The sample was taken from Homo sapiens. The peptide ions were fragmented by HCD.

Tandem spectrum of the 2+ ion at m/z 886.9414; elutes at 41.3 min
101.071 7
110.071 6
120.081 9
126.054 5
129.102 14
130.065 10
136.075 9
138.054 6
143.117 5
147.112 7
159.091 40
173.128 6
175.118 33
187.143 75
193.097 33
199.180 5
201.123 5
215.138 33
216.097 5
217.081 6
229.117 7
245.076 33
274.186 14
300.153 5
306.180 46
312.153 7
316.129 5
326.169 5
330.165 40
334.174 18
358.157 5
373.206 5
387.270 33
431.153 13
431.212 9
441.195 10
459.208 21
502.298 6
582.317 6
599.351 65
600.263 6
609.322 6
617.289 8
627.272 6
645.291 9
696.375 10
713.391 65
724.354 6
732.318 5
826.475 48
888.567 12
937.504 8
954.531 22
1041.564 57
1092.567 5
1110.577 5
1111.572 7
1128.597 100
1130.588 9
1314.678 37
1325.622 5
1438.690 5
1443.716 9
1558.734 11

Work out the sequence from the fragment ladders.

A neutral mass of 1771.868 Da follows from the precursor at m/z 886.9414 with charge 2+.

y-ion ladder, read starting at the C-terminus, from H2O plus a proton (19.018):
y1 175.118: +156.100 = R
y2 274.186: +99.068 = V
y3 387.270: +113.084 = L/I
y4 502.298: +115.028 = D
y5 599.351: +97.053 = P
y6 713.391: +114.040 = N
y7 826.475: +113.084 = L/I
y8 954.531: +128.056 = Q
y9 1041.564: +87.033 = S
y10 1128.597: +87.033 = S
y11 1314.678: +186.081 = W
y12 1443.716: +129.038 = E
y13 1558.734: +115.018 = maybe D
Difference between MH+ and the last y ion: 214.14 = a mass that would fit L/I + T

b ions: N-terminus first, starting mass one proton (1.007):
b2 215.138: +214.131 = a mass that would fit L/I + T
b3 330.165: +115.027 = maybe D
b4 459.208: +129.043 = E
b5 645.291: +186.083 = W
b6 732.318: +87.027 = S

That gives {214.131}{115.027}EWSSQLNPDLVR; these steps do not settle the rest. Any L could be I.

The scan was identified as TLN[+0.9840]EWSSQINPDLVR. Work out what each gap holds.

TL accounts for the 214.131 gap (calc. 214.132).
N[+0.9840] accounts for the 115.027 gap (calc. 115.027).
Total: 1771.874 Da calculated, 1771.868 Da from the precursor.

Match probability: 0.99
Matched peaks: y1 = 175.118; y2 = 274.186; y3 = 387.270; y4 = 502.298; y5 = 599.351; y6 = 713.391; y7 = 826.475; y8 = 954.531; y9 = 1041.564; y10 = 1128.597; y11 = 1314.678; y12 = 1443.716; y13 = 1558.734; b2 = 215.138; b3 = 330.165; b4 = 459.208; b5 = 645.291; b6 = 732.318; y5-NH3 = 582.317; y8-NH3 = 937.504; y10-H2O = 1110.577; y10-NH3 = 1111.572; b3-H2O = 312.153; b4-H2O = 441.195; b5-H2O = 627.272; a2 = 187.143; a4 = 431.212; a5 = 617.289; int LN[+0.9840]-CO = 201.123; int SQ = 216.097; int N[+0.9840]E-CO = 217.081; int LN[+0.9840] = 229.117; int N[+0.9840]E = 245.076; int EW = 316.129; int PDL = 326.169; int LN[+0.9840]E = 358.157; int N[+0.9840]EW = 431.153; Imm-Q = 101.071; Imm-W = 159.091